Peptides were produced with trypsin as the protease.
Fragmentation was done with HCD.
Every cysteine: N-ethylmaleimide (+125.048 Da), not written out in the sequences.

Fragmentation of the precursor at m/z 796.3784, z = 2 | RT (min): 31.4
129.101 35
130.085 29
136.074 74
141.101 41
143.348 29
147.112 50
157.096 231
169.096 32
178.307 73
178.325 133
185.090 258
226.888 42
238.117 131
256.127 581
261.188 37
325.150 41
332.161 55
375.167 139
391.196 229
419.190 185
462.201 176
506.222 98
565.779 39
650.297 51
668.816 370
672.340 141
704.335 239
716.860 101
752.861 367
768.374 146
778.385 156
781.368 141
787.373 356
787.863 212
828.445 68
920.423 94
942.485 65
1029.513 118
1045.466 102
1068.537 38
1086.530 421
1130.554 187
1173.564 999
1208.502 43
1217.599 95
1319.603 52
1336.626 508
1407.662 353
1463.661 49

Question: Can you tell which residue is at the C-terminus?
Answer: That is lysine (K).

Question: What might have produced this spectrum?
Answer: SPAYSGSNRPISCK
Probability correct: 99%

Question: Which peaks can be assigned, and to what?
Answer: 129.101 [y1-18], 130.085 [y1-17], 136.074 [Imm-Y], 141.101 [int PA-28], 147.112 [y1], 157.096 [a2], 169.096 [int PA], 185.090 [b2], 238.117 [b3-18], 256.127 [b3], 332.161 [int PAY], 375.167 [y2], 391.196 [a4], 419.190 [b4], 462.201 [y3], 506.222 [b5], 565.779 [b11^2], 668.816 [y11^2], 672.340 [y5], 704.335 [y12^2], 752.861 [y13^2], 787.373 [precursor-18^2], 787.863 [precursor-17^2], 828.445 [y6], 920.423 [b9], 942.485 [y7], 1029.513 [y8], 1086.530 [y9], 1130.554 [b11], 1173.564 [y10], 1217.599 [b12], 1319.603 [y11-17], 1336.626 [y11], 1407.662 [y12]

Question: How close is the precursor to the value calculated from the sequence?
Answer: Compared with the calculated m/z (796.3803), the error amounts to -2.4 ppm.

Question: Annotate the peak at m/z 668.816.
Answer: The identity of the m/z 668.816 peak is y11^2: the last 11 residues (YSGSNRPISCK), charge 2+.